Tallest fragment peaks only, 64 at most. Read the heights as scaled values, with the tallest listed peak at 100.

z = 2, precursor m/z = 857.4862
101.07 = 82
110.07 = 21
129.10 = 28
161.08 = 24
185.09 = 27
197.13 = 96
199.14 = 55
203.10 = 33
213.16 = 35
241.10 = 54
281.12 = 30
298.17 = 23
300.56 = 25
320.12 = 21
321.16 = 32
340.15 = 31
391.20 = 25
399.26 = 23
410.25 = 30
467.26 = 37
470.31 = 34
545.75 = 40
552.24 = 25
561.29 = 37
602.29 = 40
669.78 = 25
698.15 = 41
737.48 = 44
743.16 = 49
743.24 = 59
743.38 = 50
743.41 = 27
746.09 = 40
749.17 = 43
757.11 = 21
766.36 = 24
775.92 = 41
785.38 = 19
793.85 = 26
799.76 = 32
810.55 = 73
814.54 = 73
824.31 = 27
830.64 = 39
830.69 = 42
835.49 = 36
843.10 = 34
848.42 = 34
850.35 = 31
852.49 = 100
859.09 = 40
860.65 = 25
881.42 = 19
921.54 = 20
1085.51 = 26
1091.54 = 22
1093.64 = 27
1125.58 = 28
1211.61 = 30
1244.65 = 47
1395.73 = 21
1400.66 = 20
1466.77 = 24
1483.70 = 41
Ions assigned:
  1244.65 y11+
  213.16 b2+ +VL
  470.31 b4+ +TR
  737.48 b7+ +PVA
  852.49 b8+ +D
  1093.64 b10+ +QL
  321.16 y2-NH3+
Proposed peptides: {"VLTRPVADQLPSVYR": "90%"}
PTMs: none; Elemental formula: C77H128N22O22; Precursor neutral mass: 1712.958 Da

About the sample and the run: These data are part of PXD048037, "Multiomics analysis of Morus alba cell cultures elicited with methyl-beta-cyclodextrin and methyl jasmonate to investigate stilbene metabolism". Source species: Morus alba. The proteins underwent trypsin digestion. How were the spectra acquired? On 6550 iFunnel Q-TOF LC/MS, using CID.